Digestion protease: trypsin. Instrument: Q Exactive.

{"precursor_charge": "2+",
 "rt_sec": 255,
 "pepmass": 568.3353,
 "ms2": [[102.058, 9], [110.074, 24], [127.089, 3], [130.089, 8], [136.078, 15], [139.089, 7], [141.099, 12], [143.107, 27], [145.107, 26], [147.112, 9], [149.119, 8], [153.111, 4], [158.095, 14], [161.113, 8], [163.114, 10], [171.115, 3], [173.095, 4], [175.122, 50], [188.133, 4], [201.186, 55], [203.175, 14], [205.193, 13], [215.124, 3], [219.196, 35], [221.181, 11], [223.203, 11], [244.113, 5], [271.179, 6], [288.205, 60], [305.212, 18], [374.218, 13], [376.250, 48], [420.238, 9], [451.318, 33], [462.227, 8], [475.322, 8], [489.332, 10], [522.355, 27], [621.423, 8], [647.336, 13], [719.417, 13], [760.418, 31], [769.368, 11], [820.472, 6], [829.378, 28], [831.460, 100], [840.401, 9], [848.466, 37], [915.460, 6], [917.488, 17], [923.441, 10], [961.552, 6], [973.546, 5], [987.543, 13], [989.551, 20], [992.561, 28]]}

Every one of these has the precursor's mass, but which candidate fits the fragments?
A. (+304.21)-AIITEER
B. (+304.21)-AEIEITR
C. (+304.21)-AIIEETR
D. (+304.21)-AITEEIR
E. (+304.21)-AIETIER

D ((+304.21)-AITEEIR). Matches among the b and y ions: 6 for A, 4 for B, 6 for C, 9 for D and 7 for E.

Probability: 0.95
Peak annotations: 158.10 y1-NH3; 175.12 y1; 271.18 y2-NH3; 288.21 y2; 305.21 whole tag; 376.25 b1; 489.33 b2; 647.34 y5; 719.42 b4; 760.42 y6; 820.47 a5; 848.47 b5; 961.55 b6